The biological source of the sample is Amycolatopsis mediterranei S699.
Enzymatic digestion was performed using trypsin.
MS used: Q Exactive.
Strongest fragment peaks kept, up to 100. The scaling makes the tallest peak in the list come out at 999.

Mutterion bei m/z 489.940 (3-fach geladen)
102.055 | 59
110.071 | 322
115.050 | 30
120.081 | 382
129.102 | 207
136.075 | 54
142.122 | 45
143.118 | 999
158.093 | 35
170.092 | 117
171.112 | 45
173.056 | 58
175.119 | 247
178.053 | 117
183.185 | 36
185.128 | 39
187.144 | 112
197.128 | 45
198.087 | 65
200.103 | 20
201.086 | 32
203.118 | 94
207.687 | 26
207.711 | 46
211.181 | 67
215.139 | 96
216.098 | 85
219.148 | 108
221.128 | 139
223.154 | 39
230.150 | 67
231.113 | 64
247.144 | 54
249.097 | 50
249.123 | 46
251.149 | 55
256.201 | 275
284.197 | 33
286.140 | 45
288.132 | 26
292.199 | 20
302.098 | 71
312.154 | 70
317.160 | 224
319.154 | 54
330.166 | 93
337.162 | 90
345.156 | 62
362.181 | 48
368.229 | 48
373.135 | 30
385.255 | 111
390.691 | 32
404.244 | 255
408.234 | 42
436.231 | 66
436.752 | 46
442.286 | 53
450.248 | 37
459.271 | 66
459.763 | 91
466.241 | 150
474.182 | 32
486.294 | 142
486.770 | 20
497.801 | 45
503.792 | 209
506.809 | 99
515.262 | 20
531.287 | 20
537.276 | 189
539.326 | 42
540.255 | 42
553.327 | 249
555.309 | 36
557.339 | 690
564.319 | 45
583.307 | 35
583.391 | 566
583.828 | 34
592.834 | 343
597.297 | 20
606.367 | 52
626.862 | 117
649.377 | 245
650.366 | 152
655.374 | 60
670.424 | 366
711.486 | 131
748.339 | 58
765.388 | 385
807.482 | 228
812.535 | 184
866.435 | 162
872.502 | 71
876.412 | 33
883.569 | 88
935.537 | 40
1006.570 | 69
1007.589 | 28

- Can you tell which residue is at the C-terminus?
  Residue: arginine (R).

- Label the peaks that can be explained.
  - 175.119: y1 +R
- 385.255: y3 +PL
- 557.339: y5 +AT
- 670.424: y6 +I
- 807.482: y7 +H
- 404.244: y7++
- 935.537: y8 +Q
- 1006.570: y9 +A
- 503.792: y9++
- 553.327: y10++ +V
- 626.862: y11++ +F
- 115.050: b2 +GG
- 216.098: b3 +T
- 158.093: y1-NH3
- 368.229: y3-NH3
- 539.326: y5-H2O
- 459.271: y8-H2O++
- 459.763: y8-NH3++
- 198.087: b3-H2O
- 345.156: b4-H2O
- 515.262: b6-H2O
- 390.691: b8-H2O++
- 337.162: AQH internal
- 436.231: VAQH internal
- 450.248: AQHI internal
- 110.071: H immonium
- 120.081: F immonium

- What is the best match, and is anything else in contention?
  1) GGTFVAQHIATPLR, probability 0.99